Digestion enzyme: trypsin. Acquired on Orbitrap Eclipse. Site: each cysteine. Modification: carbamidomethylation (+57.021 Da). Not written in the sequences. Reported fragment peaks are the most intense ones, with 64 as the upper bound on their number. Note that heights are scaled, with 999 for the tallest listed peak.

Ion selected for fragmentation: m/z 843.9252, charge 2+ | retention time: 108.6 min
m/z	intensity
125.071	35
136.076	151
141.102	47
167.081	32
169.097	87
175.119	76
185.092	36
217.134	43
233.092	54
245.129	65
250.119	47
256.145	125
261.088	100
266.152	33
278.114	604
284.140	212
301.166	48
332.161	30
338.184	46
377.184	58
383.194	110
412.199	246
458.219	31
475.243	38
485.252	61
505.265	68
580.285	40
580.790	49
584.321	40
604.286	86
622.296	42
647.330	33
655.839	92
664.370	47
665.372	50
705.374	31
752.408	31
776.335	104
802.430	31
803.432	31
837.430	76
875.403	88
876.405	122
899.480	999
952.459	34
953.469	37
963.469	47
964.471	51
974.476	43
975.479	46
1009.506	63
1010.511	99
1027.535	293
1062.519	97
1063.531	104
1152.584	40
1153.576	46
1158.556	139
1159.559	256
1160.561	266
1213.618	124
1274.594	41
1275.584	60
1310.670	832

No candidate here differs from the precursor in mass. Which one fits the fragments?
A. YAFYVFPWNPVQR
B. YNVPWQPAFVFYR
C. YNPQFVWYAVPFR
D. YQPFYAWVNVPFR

YNVPWQPAFVFYR, choice B. The b and y ions that match come to 1 for A, 13 for B, 4 for C and 1 for D.

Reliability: 0.99
Peak annotations: immonium Y at 136.076, internal PA-CO at 141.102, internal PA at 169.097, y1 at 175.119, a2 at 250.119, internal PW-CO at 256.145, b2-NH3 at 261.088, b2 at 278.114, internal PW at 284.140, y2 at 338.184, b3 at 377.184, internal PWQ at 412.199, y3 at 485.252, internal PWQPA at 580.285, y4 at 584.321, y10-NH3(2+) at 647.330, y10(2+) at 655.839, y11(2+) at 705.374, y6 at 802.430, y6 13C at 803.432, y7 at 899.480, y8-NH3 at 1010.511, y8 at 1027.535, y9 at 1213.618, y10 at 1310.670
Probable co-eluting peptide: AAAHPSSPPFVPFVQLCPSLLSIDGPQHTAAR, charge 4, m/z 842.94; its peaks: b7 at 622.296, y8 at 837.430, y9 at 952.459, b10 at 963.469, y11 at 1152.584